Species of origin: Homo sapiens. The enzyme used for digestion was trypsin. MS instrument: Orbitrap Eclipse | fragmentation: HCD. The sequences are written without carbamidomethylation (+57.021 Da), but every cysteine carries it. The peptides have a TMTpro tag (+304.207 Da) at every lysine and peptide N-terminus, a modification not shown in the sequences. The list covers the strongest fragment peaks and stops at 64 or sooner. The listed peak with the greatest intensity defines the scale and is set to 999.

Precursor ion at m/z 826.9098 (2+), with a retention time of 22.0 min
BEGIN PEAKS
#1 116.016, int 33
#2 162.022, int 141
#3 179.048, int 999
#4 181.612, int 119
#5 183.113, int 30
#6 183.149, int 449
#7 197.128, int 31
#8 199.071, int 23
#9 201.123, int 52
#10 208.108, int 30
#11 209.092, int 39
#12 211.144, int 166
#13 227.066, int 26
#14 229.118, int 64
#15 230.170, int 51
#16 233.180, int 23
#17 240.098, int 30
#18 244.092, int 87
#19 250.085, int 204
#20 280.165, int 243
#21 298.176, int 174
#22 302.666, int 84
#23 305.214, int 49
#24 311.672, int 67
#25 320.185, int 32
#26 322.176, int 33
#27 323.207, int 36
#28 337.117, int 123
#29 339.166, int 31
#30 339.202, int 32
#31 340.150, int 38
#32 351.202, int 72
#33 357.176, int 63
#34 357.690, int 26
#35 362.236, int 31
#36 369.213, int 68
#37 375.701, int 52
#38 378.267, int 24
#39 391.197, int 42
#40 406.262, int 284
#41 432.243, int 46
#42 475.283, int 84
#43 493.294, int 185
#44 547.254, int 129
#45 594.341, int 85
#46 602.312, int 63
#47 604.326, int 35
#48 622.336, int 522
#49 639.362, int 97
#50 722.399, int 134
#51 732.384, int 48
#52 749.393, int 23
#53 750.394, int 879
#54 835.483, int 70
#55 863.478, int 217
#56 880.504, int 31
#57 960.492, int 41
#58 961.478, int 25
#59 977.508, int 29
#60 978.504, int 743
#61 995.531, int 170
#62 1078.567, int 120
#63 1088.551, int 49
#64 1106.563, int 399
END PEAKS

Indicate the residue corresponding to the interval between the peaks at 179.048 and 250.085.
It works out to 71.037, which fits alanine (A) (residue mass 71.037).

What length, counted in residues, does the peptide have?
Peptide length = 12 residues.

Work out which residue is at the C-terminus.
Cysteine, written C.

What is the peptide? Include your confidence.
TSEQLDQPISAC
Certainty: almost certain
Close rivals: none in contention

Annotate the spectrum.
y1 at 179.048, internal IS-18 at 183.113, internal PI-28 at 183.149, internal IS at 201.123, internal PI at 211.144, internal LD at 229.118, internal DQ at 244.092, y2 at 250.085, internal PIS-18 at 280.165, internal PIS at 298.176, cleaved tag at 305.214, y3 at 337.117, internal QPI at 339.202, internal QLD at 357.176, internal PISA at 369.213, a1 at 378.267, b1 at 406.262, b2-18 at 475.283, b2 at 493.294, y5 at 547.254, a3 at 594.341, b3-18 at 604.326, b3 at 622.336, a4 at 722.399, b4-18 at 732.384, b4 at 750.394, a5 at 835.483, b5 at 863.478, b6-18 at 960.492, b6-17 at 961.478, b6 at 978.504, a7 at 1078.567, b7-18 at 1088.551, b7 at 1106.563

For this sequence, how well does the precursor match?
By calculation the m/z is 826.9097, which means an error of +0.2 ppm.

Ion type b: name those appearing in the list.
b1, b2, b3, b4, b5, b6 and b7.

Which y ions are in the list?
y1, y2, y3 and y5.

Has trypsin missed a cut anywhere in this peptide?
None were missed.